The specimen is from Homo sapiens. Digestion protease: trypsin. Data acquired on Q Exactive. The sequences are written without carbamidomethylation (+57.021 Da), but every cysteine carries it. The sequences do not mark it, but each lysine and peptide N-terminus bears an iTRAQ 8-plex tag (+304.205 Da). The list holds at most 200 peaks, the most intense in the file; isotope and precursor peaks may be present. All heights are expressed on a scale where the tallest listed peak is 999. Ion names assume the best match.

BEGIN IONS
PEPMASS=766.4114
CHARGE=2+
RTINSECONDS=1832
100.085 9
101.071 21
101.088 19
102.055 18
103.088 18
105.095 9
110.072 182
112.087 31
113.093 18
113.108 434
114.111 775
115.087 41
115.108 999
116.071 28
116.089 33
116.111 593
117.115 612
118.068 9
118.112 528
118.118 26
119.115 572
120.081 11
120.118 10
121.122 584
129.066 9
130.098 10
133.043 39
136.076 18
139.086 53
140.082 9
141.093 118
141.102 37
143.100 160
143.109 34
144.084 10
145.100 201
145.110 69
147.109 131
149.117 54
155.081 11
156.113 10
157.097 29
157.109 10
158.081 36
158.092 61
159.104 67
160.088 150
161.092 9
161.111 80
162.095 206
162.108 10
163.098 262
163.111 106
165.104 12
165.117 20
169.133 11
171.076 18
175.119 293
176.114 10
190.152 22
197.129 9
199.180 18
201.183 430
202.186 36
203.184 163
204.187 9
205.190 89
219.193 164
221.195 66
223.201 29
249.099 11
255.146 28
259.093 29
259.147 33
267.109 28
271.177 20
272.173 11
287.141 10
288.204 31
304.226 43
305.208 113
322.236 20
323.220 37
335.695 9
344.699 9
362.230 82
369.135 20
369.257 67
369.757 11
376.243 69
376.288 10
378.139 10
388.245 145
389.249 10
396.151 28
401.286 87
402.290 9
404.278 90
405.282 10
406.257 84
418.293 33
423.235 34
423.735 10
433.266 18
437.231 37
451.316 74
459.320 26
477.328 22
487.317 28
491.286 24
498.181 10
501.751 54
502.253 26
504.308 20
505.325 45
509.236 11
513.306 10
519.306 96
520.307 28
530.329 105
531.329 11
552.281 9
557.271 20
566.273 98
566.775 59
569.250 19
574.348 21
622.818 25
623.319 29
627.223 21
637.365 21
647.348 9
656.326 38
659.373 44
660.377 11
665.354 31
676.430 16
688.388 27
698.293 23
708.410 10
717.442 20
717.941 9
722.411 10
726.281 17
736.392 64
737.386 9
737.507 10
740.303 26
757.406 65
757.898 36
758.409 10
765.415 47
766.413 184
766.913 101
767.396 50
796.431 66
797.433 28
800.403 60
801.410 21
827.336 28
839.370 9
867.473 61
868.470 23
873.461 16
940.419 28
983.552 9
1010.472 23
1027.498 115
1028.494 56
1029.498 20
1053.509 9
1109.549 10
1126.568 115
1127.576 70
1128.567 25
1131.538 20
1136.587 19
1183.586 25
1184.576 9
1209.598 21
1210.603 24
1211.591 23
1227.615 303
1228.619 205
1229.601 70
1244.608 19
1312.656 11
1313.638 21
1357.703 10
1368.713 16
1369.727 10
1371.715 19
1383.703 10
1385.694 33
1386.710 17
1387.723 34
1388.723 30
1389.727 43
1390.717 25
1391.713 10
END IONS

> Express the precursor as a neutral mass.
1530.808 Da, i.e. (m/z − 1.00728) × 2.

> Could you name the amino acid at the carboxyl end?
Arginine [R].

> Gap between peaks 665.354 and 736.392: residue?
The difference is 71.038, which corresponds to alanine (A), residue mass 71.037.

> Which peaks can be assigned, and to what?
y1 +R 175.119 | y2 +L 288.204 | y3 +L 401.286 | y4 +E 530.329 | y5 +E 659.373 | y6 +H 796.431 | y7 +A 867.473 | y8 +C 1027.498 | y9 +V 1126.568 | b1 +T 406.257 | b2 +V 505.325 | b3 +C 665.354 | b4 +A 736.392 | b5 +H 873.461 | b5++ 437.231 | b6++ +E 501.751 | b7 +E 1131.538 | b7++ 566.273 | b8++ +L 622.818 | b9 +L 1357.703 | y1-H2O 157.109 | y1-NH3 158.092 | y2-NH3 271.177 | y4-NH3 513.306 | y8-NH3 1010.472 | y9-NH3 1109.549 | b2-H2O 487.317 | b3-H2O 647.348 | b7-H2O++ 557.271 | a2 477.328 | a3 637.365 | parent-H2O++ 757.406 | parent-NH3++ 757.898 | parent++ 766.413 | internal-CAH 369.135 | internal-HEE-H2O 378.139 | internal-HEE 396.151 | internal-HEEL 509.236 | imm. E 102.055 | imm. H 110.072 | imm. R-NH3 112.087 | imm. C(cam) 133.043 | reporter 113.108 | reporter 114.111 | reporter 115.108 | reporter 116.111 | reporter 117.115 | reporter 118.112 | reporter 118.118 | reporter 119.115 | reporter 120.118 | reporter 121.122 | y3 isotope 402.290 | b6++ isotope 502.253 | y4 isotope 531.329 | b7++ isotope 566.775 | b8++ isotope 623.319 | y5 isotope 660.377 | parent++ isotope 766.913 | y6 isotope 797.433 | y7 isotope 868.470 | y8 isotope 1028.494 | y8 2nd isotope 1029.498 | y9 isotope 1127.576

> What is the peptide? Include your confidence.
{"TVCAHEELLR": 0.99}